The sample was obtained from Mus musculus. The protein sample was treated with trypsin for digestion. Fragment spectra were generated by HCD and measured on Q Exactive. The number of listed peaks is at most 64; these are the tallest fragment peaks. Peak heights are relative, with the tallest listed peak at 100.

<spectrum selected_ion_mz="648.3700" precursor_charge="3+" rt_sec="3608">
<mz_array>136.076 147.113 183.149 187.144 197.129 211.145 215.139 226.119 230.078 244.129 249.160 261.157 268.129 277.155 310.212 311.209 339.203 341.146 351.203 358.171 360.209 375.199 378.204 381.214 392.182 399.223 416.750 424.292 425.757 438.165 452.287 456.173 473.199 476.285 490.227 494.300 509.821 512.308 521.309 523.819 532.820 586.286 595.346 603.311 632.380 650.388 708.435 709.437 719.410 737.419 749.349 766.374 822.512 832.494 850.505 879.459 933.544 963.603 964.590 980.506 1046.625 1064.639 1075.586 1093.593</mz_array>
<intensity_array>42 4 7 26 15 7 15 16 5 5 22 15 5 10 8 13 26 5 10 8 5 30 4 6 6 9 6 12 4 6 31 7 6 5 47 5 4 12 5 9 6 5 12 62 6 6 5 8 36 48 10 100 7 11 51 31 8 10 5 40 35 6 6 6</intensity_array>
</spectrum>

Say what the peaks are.
y1 +K 147.113 | y2 +N 261.157 | y3 +N 375.199 | y4 +D 490.227 | y5 +L 603.311 | y6 +Y 766.374 | y7 +L 879.459 | y8 +T 980.506 | y9 +L 1093.593 | b2 +LP 211.145 | b4 +AG 339.203 | b5 +L 452.287 | b7 +PT 650.388 | b8 +S 737.419 | b9 +L 850.505 | b11 +LT 1064.639 | y2-NH3 244.129 | y3-NH3 358.171 | y4-NH3 473.199 | y5-NH3 586.286 | y6-NH3 749.349 | y9-H2O 1075.586 | b7-H2O 632.380 | b8-H2O 719.410 | b9-H2O 832.494 | b11-H2O 1046.625 | a2 183.149 | a4 311.209 | a5 424.292 | a9 822.512 | LT-CO internal 187.144 | LT-H2O internal 197.129 | LT internal 215.139 | PAG internal 226.119 | DN internal 230.078 | LY-CO internal 249.160 | LY internal 277.155 | TLY internal 378.204 | YLD internal 392.182 | LPTS internal 399.223 | PTSLL internal 512.308 | imm Y 136.076

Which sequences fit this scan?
{"LPAGLPTSLLTLYLDNNK": "high, 98%"}